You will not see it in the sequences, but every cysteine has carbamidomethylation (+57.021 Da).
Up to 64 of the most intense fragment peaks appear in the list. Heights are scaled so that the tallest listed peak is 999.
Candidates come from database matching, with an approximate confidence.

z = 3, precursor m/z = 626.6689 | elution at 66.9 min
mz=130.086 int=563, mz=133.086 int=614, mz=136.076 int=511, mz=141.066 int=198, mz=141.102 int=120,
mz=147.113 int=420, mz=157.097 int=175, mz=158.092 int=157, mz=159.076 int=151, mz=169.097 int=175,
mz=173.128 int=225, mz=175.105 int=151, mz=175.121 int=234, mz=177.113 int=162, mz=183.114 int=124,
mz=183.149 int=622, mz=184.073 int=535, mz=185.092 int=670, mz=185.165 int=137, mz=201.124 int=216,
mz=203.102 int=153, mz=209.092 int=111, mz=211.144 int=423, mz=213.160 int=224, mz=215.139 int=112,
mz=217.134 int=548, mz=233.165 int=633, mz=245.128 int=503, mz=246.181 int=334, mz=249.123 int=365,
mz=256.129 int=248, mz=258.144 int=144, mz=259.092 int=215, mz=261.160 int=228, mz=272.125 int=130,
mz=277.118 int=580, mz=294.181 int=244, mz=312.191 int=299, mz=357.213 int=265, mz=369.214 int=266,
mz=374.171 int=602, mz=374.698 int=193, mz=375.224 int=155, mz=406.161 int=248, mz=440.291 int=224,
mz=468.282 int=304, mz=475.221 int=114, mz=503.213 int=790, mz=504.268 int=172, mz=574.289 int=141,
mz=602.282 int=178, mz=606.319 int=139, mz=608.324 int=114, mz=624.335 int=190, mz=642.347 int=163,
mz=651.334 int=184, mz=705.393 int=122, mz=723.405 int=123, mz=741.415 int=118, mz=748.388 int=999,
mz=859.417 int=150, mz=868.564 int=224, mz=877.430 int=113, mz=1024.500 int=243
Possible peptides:
* TTAPLTGVIFEPFEEVK, firm, 99%
Mods: none | Mass error: +1.4 ppm | Matched intensity: 48% | Measured neutral mass: 1876.985 Da | Residues whose order the peaks leave open: A3-G7
Peak identities: 147.11 y(1)+; 246.18 y(2)+; 375.22 y(3)+; 504.27 y(4)+; 651.33 y(5)+; 748.39 y(6)+; 374.70 y(6)++; 877.43 y(7)+; 1024.50 y(8)+; 203.10 b(2)+; 642.35 b(7)+; 741.42 b(8)+; 130.09 y(1)-NH3+; 357.21 y(3)-H2O+; 859.42 y(7)-H2O+; 185.09 b(2)-H2O+; 256.13 b(3)-H2O+; 624.34 b(7)-H2O+; 723.41 b(8)-H2O+; 175.11 a(2)+; 258.14 int(TGV); 294.18 int(PLT-H2O); 312.19 int(PLT); 369.21 int(PLTG); 374.17 int(FEP); 406.16 int(FEE); 468.28 int(PLTGV); 503.21 int(EPFE); 602.28 int(PFEEV)

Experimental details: Cleavage enzyme: trypsin. The fragments were produced by HCD.